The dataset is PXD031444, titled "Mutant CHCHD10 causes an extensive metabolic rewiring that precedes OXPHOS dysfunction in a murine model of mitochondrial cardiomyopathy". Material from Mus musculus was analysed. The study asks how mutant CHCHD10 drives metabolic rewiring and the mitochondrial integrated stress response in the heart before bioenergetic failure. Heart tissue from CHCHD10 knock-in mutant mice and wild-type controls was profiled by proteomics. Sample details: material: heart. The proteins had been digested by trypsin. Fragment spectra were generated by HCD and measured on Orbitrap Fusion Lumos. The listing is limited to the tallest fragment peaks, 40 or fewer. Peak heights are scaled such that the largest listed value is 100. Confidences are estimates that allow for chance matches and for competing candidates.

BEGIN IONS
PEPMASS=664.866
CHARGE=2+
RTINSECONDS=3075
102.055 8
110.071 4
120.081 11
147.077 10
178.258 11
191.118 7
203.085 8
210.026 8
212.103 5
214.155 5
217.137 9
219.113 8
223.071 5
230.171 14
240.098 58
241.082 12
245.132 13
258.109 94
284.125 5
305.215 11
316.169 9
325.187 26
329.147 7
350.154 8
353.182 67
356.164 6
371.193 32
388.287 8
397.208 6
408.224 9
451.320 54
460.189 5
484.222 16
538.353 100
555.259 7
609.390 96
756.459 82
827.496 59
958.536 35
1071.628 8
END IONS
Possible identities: {"EQIMAFASK[TMTpro]": "very high"}
Modifications: a TMTpro tag on K9
Chemical formula: C53[13C]7H98N12[15N]2O17S
Calculated mass: 1327.7131 Da
Bond coverage: 7 of 8
Peak labels:
y2: 538.353
y3: 609.390
b2: 258.109
y4: 756.459
b3-H2O: 353.182
y5: 827.496
b2-H2O: 240.098
y1: 451.320
y6: 958.536
b3: 371.193
b4-H2O: 484.222
int(IM): 245.132
b2-NH3: 241.082
cleaved tag: 305.215
imm(F): 120.081
int(IMA): 316.169
int(IM-CO): 217.137
int(MAF): 350.154
int(MA): 203.085
int(AF): 219.113
a1: 102.055
y7: 1071.628
b5-H2O: 555.259
int(AF-CO): 191.118